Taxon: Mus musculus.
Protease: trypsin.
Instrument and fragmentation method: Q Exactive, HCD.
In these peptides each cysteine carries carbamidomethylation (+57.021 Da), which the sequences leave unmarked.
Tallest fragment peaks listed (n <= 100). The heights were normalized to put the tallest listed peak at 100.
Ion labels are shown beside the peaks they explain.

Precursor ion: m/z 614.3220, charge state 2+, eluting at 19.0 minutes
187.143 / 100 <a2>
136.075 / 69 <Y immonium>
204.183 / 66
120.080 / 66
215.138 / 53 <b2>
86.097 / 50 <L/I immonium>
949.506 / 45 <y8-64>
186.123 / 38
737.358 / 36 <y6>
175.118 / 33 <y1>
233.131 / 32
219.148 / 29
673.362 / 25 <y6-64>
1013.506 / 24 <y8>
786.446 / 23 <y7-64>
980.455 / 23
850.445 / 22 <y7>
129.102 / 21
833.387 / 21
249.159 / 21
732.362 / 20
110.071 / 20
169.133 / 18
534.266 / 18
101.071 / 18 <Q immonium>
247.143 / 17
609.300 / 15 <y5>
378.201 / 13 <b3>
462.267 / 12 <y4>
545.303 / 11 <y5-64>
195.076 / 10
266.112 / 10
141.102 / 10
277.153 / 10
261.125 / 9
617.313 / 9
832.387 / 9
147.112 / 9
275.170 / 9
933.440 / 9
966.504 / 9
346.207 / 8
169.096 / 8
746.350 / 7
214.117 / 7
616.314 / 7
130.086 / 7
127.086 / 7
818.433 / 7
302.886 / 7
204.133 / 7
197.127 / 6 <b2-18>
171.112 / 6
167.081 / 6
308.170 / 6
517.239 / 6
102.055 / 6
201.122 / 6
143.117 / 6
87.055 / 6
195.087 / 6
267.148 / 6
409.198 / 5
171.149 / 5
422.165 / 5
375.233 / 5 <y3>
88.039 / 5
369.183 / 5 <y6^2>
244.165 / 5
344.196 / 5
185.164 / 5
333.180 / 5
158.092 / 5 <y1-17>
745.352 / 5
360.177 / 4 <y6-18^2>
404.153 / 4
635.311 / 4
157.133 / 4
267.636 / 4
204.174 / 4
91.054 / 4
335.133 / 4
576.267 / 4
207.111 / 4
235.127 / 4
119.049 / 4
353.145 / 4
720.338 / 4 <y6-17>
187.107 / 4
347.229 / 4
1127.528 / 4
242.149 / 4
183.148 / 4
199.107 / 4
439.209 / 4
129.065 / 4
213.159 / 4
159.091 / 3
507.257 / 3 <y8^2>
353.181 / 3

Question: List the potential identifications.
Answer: TLYLQM[+15.9949]SSLR (prob. 0.99)
Probably co-isolated: NVLGHMQQGGSPTPFDR, charge 3, m/z 614.30; its peaks: b2 214.12, y4 534.27, y5 635.31, y6 732.36, y9 933.44